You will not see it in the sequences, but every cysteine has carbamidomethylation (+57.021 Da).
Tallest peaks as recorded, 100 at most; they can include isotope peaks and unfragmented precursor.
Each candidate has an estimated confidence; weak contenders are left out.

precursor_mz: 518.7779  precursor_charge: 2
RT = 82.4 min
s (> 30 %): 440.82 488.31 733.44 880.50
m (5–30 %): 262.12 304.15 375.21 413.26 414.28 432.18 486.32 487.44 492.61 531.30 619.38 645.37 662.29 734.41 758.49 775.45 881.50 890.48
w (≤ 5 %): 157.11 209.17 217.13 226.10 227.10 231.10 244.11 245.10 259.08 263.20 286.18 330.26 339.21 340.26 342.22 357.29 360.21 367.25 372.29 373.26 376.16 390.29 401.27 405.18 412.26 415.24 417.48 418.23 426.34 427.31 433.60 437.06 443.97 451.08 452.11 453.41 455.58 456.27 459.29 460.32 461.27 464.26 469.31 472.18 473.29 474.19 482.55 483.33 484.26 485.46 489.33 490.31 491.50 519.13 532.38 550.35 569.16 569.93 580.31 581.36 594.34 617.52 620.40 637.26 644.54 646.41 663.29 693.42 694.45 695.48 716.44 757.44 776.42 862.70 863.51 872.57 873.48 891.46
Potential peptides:
* GVFNIMLDK: 0.99
Molecular formula: C47H77N11O13S | Calculated mass: 1035.5423 Da | Error: -1.0 ppm | Intensity explained: 69% | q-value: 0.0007 | Source protein: ABC transporter ATP binding protein (mhp611, Q5ZZU6) | Location: 732-740 | Neutral mass: 1035.541 Da
Explained peaks:
- y_7^2, 440.82
- y_7, 880.50
- y_6, 733.44
- y_4-H2O, 488.31
- y_2, 262.12
- y_5, 619.38
- y_3, 375.21
- b_6-NH3, 645.37
- y_7 isotope, 881.50
- b_6, 662.29
- b_5, 531.30
- b_7-NH3, 758.49
- b_7, 775.45
- b_8, 890.48
- b_3, 304.15
- y_6 isotope, 734.41
- b_2, 157.11
- b_4, 418.23
- y_7-NH3, 863.51
- b_4-NH3, 401.27
- y_5 isotope, 620.40
- b_6 isotope, 663.29
- y_2-H2O, 244.11
- b_8 isotope, 891.46
- b_7 isotope, 776.42
- y_3 isotope, 376.16
- b_6-NH3 isotope, 646.41
- b_5 isotope, 532.38

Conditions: Species listed for the study: Mesomycoplasma hyopneumoniae 232 and Mycoplasma feriruminatoris. Experimental condition: strain: 232; material: cells; medium: Hayflick medium without glucose with 0.5% sodium pyruvate; time: 48 h growth. Cleaved with trypsin. MS instrument: LTQ Orbitrap Velos | fragmentation: CID. Fragment masses are of low resolution, good to about 0.5 m/z.